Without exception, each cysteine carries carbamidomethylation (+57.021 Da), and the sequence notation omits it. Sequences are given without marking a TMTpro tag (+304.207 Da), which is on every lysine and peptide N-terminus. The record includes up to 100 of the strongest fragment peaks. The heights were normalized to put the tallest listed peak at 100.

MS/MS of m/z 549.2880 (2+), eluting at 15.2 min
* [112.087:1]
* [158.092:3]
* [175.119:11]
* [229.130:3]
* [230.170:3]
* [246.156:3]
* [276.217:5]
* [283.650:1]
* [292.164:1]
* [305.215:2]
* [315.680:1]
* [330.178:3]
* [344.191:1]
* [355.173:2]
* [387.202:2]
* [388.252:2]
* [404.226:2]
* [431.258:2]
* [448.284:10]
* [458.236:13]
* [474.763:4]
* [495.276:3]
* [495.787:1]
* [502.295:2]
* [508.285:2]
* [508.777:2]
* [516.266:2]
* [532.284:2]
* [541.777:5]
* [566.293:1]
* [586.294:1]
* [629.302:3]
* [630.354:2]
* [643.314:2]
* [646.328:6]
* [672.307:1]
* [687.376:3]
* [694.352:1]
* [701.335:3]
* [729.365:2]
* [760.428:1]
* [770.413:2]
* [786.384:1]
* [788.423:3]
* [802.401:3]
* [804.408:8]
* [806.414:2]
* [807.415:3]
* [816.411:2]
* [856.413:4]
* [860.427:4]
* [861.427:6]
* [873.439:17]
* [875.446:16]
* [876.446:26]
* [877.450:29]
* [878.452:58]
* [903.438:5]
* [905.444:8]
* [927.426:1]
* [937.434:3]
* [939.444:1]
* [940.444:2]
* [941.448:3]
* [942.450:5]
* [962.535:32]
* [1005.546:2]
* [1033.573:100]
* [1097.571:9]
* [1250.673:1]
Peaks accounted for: 175.119 y1 +R, 246.156 y2 +A, 404.226 y4 +GT, 532.284 y5 +Q, 646.328 y6 +N, 566.293 b2 +M[Oxidation]N, 694.352 b3 +Q, 158.092 y1-NH3, 229.130 y2-NH3, 330.178 y3-NH3, 387.202 y4-NH3, 629.302 y6-NH3, 502.295 b2-CH4SO, 630.354 b3-CH4SO, 687.376 b4-CH4SO, 788.423 b5-CH4SO, 905.444 b6-H2O, 1097.571 prec, 112.087 immonium R-NH3, 305.215 whole tag
Leading candidate: M[Oxidation]NQGTAR (confidence 90%)
Precursor mass error: -0.5 ppm
Share of listed intensity explained: 15%
Cleavages seen: 5 of 6
Neutral mass: 1096.561 Da

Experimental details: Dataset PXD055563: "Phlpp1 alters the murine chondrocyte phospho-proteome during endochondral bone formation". organism=Mus musculus. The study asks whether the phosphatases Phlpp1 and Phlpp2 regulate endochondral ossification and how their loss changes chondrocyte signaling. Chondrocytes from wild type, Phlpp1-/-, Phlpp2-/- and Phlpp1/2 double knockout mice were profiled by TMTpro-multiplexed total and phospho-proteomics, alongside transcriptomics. Proteolytic enzyme: trypsin. Recorded on Orbitrap Fusion Lumos.